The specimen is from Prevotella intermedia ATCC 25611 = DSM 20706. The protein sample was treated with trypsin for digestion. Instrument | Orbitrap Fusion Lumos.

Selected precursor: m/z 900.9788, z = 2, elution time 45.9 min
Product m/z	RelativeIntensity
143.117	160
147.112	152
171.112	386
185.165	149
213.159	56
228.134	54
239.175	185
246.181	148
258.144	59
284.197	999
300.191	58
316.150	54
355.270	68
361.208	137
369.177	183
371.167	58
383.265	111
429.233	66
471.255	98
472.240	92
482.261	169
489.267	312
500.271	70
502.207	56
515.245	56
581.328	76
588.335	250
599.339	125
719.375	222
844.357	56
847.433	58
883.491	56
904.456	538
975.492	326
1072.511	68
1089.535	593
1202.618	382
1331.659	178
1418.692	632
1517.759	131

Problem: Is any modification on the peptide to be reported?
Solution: No.

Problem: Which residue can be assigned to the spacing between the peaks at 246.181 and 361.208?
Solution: Measured gap 115.027 versus residue mass 115.027: a match to aspartate (D).

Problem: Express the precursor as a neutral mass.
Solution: 1799.943 Da. Working: subtract the proton mass 1.00728 from the m/z, then multiply by 2.

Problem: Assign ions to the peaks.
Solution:
m/z 143.117: a2
m/z 147.112: y1
m/z 171.112: b2
m/z 185.165: internal LV-28
m/z 213.159: internal LV
m/z 228.134: internal IN
m/z 246.181: y2
m/z 284.197: b3
m/z 300.191: internal LVS
m/z 316.150: internal VSE
m/z 355.270: a4
m/z 361.208: y3
m/z 371.167: internal NAGQ
m/z 383.265: b4
m/z 429.233: internal LVSE
m/z 471.255: y4-18
m/z 472.240: y4-17
m/z 489.267: y4
m/z 581.328: b6-18
m/z 588.335: y5
m/z 599.339: b6
m/z 719.375: y6
m/z 847.433: y7
m/z 904.456: y8
m/z 975.492: y9
m/z 1072.511: y10-17
m/z 1089.535: y10
m/z 1202.618: y11
m/z 1331.659: y12
m/z 1418.692: y13
m/z 1517.759: y14

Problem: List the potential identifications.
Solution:
1) GILVSEINAGQMVQDVK: very strong, 99%

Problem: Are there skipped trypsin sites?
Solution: There are none.

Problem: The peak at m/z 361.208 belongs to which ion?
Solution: m/z 361.208 corresponds to y3, i.e. the last 3 residues (DVK), charge 1+.